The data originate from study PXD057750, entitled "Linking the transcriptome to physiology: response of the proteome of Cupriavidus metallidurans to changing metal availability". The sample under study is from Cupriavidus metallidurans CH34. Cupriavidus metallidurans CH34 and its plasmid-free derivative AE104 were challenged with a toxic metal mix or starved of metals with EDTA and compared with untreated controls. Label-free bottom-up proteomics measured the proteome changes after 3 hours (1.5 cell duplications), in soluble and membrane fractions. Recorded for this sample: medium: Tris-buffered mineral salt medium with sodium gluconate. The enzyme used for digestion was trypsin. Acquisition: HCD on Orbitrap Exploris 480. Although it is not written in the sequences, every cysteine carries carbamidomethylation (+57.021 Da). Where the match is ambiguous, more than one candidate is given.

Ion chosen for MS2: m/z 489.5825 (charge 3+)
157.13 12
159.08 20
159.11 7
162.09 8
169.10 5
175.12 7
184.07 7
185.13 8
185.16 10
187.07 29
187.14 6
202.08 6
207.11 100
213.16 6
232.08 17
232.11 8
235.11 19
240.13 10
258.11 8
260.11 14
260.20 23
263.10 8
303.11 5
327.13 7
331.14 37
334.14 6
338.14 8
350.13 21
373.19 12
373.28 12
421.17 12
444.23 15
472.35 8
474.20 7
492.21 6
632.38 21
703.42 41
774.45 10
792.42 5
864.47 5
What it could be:
  SFDAANSAACVIIK, 99%
Explained intensity: 86%; Cleavages seen: 10 of 13; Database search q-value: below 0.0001; Observed mass: 1465.726 Da
Annotated peaks:
SA internal: 159.08
NS-H2O internal: 184.07
VI-CO internal: 185.16
DA internal: 187.07
y3(2+): 187.14
NS internal: 202.08
a2: 207.11
VI internal: 213.16
AC internal: 232.08
CV-CO internal: 232.11
b2: 235.11
DAA internal: 258.11
CV internal: 260.11
y2: 260.20
FD internal: 263.10
AAC internal: 303.11
ACV internal: 331.14
FDA internal: 334.14
b3: 350.13
CVI internal: 373.19
y3: 373.28
b4: 421.17
ACVI internal: 444.23
y4: 472.35
b5-H2O: 474.20
b5: 492.21
y5: 632.38
y6: 703.42
y7: 774.45